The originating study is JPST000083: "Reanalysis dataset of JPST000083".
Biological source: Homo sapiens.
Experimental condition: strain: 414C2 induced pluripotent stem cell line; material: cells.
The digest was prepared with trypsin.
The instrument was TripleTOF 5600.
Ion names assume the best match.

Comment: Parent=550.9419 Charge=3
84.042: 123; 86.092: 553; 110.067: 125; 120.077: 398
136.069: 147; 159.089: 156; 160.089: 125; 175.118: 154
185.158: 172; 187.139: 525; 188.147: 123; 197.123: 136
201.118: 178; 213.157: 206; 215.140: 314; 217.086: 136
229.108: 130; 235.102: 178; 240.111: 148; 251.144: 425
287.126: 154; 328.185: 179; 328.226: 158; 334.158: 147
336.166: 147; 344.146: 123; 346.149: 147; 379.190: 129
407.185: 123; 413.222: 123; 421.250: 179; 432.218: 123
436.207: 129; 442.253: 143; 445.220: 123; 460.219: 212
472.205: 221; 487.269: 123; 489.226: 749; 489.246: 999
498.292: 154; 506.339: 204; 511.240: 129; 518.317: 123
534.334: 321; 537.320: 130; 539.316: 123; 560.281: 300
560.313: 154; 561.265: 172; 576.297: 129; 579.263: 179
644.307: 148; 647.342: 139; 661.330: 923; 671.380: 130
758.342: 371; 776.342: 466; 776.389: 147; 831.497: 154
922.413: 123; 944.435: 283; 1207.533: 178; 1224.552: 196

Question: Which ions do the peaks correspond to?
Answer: 175.118 -> y1 +R, 432.218 -> y3 +QE, 489.246 -> y4 +G, 560.281 -> y5 +A, 661.330 -> y6 +T, 776.342 -> y7 +D, 1224.552 -> y10 +DFW, 215.140 -> b2 +TI, 328.226 -> b3 +L, 644.307 -> y6-NH3, 758.342 -> y7-H2O, 944.435 -> y8-H2O, 671.380 -> b6-H2O, 159.089 -> imm(W)

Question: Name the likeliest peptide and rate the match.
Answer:
1. TILVDFWDTAGQER [0.99]

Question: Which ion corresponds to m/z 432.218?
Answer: Assignment for m/z 432.218: y3, i.e. the last 3 residues (QER), charge 1+.